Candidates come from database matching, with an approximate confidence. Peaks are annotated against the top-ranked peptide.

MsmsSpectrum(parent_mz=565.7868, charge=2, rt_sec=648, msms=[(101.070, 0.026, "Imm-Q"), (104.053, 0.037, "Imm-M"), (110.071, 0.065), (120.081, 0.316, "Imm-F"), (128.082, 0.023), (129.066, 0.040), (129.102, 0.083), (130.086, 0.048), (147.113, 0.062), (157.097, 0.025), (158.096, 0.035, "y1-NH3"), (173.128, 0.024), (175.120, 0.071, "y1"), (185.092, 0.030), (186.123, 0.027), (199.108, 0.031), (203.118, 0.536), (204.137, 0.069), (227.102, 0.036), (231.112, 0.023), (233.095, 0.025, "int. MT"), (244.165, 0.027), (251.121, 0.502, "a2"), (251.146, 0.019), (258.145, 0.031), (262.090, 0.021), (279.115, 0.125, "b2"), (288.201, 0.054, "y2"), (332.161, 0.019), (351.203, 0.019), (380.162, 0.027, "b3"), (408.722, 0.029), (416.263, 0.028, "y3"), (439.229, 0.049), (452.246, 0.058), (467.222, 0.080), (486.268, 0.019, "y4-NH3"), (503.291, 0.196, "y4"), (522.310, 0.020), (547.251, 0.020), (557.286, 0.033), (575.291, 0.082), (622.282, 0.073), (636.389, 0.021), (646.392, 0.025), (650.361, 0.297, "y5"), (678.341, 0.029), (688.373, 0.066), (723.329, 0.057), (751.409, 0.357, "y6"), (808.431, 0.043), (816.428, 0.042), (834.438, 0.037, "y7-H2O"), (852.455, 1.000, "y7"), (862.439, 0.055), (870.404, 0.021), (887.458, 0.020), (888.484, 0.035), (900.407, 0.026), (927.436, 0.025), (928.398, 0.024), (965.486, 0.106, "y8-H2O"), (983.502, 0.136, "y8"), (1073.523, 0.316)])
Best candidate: FMTTFSQLR (near certain)
Mods: none
Calculated monoisotopic mass: 1129.5590 Da
Error: +0.0 ppm
Explained intensity: 58%
Cleavages seen: 8 of 8
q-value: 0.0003
Observed mass: 1129.559 Da
Residues the ladder does not order: none

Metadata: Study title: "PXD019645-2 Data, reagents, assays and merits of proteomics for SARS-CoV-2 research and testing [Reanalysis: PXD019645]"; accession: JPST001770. Protein digestion was performed with trypsin. The instrument used was Orbitrap Fusion Lumos.